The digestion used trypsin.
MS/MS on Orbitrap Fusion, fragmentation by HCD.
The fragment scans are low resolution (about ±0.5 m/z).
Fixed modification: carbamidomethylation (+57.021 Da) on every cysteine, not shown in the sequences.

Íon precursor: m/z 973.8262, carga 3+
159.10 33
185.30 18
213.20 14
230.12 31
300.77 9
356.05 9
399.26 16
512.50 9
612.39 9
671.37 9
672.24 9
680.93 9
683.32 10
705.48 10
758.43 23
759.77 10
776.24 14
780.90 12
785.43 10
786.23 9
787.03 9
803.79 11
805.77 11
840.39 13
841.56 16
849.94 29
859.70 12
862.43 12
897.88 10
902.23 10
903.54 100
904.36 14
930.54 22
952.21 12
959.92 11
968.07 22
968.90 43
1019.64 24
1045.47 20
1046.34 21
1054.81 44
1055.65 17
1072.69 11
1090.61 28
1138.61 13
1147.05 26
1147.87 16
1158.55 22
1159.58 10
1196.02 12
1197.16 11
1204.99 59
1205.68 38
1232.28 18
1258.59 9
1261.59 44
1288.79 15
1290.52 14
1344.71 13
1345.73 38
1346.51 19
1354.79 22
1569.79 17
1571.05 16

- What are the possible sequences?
  LVWLDNAATTHKPQSVIDATSEFYGR
Confidence in the match: 0.99

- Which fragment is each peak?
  {"y5": 671.37, "y6": 758.43, "y8": 930.54, "y9": 1045.47, "y10": 1158.55, "y12": 1344.71, "y14": 1569.79, "y14 2+": 785.43, "y17 2+": 968.90, "y19 2+": 1054.81, "y21 2+": 1147.05, "y22 2+": 1204.99, "y23 2+": 1261.59, "y24 3+": 903.54, "b2": 213.20, "b3": 399.26, "b11-NH3": 1205.68, "b20-H2O 2+": 1072.69, "precursor-H2O 3+": 968.07, "imm. W": 159.10, "y10 M+1": 1159.58}

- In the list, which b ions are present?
  b2 and b3.

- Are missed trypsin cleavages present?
  No.

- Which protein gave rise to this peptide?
  cysteine desulfurase (KEC54_06695, A0AAX3WM19), residues 294 to 319; the same sequence is also encoded elsewhere (other genes: 1).

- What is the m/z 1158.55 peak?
  The identity of the m/z 1158.55 peak is y10: the last 10 residues (IDATSEFYGR), charge 1+.